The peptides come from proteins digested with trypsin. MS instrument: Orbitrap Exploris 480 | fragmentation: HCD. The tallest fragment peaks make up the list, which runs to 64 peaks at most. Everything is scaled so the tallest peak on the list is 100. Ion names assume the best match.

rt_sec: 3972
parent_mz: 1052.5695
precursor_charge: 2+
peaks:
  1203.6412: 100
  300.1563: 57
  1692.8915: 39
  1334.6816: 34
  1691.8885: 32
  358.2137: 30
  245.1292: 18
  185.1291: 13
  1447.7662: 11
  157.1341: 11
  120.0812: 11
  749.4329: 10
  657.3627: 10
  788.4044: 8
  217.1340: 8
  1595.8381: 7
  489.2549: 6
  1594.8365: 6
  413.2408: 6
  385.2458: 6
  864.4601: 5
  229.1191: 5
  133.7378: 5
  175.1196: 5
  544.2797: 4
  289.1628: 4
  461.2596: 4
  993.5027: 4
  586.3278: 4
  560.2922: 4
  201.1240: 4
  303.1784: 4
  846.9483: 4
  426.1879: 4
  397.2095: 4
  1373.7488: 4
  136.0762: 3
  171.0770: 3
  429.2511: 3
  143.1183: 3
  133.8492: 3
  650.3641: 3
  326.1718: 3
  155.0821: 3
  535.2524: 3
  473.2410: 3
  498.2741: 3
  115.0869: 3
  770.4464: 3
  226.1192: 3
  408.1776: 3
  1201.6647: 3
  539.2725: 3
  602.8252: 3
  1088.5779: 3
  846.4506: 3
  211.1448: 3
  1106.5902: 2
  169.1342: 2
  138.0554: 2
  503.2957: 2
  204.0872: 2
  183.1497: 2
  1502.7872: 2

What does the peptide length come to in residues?
19 residues in total.

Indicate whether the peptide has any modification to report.
Nope.

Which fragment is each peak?
immonium F = 120.0812 | a2 = 157.1341 | y1 = 175.1196 | internal LP-CO = 183.1497 | b2 = 185.1291 | internal SI = 201.1240 | internal LP = 211.1448 | internal PF-CO = 217.1340 | internal ID = 229.1191 | internal PF = 245.1292 | b3 = 300.1563 | y3 = 303.1784 | internal DLP = 326.1718 | internal LPF = 358.2137 | a4 = 385.2458 | b4 = 413.2408 | internal DLPF = 473.2410 | internal PFLM = 489.2549 | y5 = 503.2957 | y6 = 650.3641 | b6 = 657.3627 | y7 = 749.4329 | b7 = 770.4464 | y15++ = 846.4506 | y15++ 13C = 846.9483 | y8 = 864.4601 | y9 = 993.5027 | y10-H2O = 1088.5779 | y10 = 1106.5902 | y11 = 1203.6412 | y12 = 1334.6816 | y13 = 1447.7662 | y14 = 1594.8365 | y14 13C = 1595.8381 | y15 = 1691.8885 | y15 13C = 1692.8915

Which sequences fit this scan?
AIDLPFLMPIEDVFSIAGR - confident

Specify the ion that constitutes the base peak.
mz=1203.6412; ion=y11; description=the last 11 residues (PIEDVFSIAGR), charge 1+

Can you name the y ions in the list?
y1, y3, y5, y6, y7, y8, y9, y10, y11, y12, y13, y14 and y15.

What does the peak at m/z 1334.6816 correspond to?
The m/z 1334.6816 peak is y12, meaning the last 12 residues (MPIEDVFSIAGR), charge 1+.